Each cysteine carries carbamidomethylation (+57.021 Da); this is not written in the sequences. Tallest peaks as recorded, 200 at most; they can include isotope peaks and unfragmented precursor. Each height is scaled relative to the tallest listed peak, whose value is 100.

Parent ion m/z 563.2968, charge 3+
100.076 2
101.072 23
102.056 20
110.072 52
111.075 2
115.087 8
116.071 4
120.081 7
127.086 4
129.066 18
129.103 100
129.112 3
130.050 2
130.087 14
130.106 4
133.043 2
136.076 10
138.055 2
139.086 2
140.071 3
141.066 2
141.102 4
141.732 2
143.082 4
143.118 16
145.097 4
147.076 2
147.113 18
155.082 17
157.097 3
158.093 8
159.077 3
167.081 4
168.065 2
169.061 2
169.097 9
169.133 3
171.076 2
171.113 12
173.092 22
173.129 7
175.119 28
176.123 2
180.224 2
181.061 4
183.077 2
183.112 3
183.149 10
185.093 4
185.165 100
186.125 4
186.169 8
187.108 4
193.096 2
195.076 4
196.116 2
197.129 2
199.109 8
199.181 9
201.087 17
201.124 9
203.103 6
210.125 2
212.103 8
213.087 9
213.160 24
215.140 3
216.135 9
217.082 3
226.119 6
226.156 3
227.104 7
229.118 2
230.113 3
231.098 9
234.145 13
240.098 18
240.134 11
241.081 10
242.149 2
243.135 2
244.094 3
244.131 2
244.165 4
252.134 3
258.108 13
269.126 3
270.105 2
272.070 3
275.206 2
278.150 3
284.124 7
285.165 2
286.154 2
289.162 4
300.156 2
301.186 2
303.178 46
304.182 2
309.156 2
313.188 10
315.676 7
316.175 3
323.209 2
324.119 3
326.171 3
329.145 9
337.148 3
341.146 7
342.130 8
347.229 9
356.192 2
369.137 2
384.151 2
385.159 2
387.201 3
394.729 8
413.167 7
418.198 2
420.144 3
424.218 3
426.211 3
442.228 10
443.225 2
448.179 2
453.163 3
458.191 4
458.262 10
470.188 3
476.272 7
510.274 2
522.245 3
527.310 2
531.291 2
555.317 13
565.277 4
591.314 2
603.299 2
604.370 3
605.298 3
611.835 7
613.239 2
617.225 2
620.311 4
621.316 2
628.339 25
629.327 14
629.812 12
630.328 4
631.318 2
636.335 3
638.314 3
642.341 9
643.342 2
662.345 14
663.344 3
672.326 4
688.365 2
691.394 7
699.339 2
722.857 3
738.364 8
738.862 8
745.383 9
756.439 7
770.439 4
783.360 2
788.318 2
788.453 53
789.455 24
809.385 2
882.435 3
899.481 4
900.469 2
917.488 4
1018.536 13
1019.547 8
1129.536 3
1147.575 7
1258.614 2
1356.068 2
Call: LVAEQETEPSKELSK
How sure: near certain, 99%
Other possibilities: n/a
Mods: none | Calculated mass: 1686.8676 Da | Precursor mass error: +0.6 ppm | Explained intensity: 44% | Cleavages seen: 12 of 14 | Source protein: Cell cycle progression protein 1 (CCPG1, Q9ULG6) | Measured neutral mass: 1686.869 Da | Order taken from the database: L1-V2, A3-E4
Peaks accounted for:
y1	147.11
y2	234.15
y3	347.23
y4	476.27
y5	604.37
y6	691.39
y7	788.45
y7²⁺	394.73
y8	917.49
y9	1018.54
y10	1147.58
y11²⁺	638.31
y13²⁺	738.36
b2	213.16
y1-H2O	129.10
y1-NH3	130.09
y2-H2O	216.14
y4-H2O	458.26
y7-H2O	770.44
y8-H2O	899.48
y8-NH3	900.47
y11-NH3	1258.61
y11-H2O²⁺	629.33
y11-NH3²⁺	629.81
b8-H2O	882.44
a2	185.17
int. VAE	300.16
int. PSK	313.19
int. AEQ	329.15
int. EPSK	442.23
int. AEQE	458.19
int. PSKEL	555.32
int. PSKELS	642.34
imm Q	101.07
imm E	102.06
a2 isotope	186.17
int. PSKELS isotope	643.34
y13²⁺ isotope	738.86
y7 isotope	789.46
y9 isotope	1019.55

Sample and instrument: The sample was sourced from Homo sapiens. Experimental condition: material: primary fibroblasts; treatment: untreated control; extract: nuclear protein fraction; method: LC-MS/MS Q Exactive, data-dependent, label-free. Cleavage enzyme: trypsin. MS/MS fragmentation: HCD.